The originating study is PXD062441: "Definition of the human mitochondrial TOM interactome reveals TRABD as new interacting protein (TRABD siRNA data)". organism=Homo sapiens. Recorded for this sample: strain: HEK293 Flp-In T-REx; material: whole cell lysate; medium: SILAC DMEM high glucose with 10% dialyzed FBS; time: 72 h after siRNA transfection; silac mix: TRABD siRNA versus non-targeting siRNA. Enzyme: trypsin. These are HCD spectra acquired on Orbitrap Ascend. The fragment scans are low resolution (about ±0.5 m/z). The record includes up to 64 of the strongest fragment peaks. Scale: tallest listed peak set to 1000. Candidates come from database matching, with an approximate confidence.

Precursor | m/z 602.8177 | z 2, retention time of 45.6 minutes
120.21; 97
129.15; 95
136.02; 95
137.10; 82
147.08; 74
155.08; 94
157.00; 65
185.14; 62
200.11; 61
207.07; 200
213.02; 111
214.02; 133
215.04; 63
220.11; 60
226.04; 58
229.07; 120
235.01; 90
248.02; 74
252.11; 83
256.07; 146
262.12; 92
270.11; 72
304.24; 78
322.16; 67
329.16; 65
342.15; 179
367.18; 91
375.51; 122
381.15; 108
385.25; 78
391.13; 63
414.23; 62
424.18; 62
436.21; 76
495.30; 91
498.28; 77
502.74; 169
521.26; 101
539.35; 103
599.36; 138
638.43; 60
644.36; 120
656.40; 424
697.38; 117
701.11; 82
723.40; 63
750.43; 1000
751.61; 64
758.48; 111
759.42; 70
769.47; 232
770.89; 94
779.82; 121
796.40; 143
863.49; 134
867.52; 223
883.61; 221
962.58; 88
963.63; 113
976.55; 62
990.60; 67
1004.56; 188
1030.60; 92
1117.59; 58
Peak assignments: [(155.08, "y1"), (256.07, "y2"), (385.25, "y3"), (498.28, "y4"), (599.36, "y5"), (656.40, "y6"), (769.47, "y7"), (883.61, "y8"), (1030.60, "y9"), (1117.59, "y10"), (322.16, "b3"), (436.21, "b4"), (367.18, "y3-H2O"), (638.43, "y6-H2O"), (157.00, "b2-H2O"), (304.24, "b3-H2O"), (147.08, "a2"), (521.26, "a5"), (120.21, "immonium F")]
Candidate sequences:
1) SSFNLGTIETK(+8): 99%
Elemental formula: C46[13C]6H85N11[15N]2O19; Matched intensity: 29%; Backbone bonds with an ion: 10 of 10; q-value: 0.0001; Residues the ladder does not order: none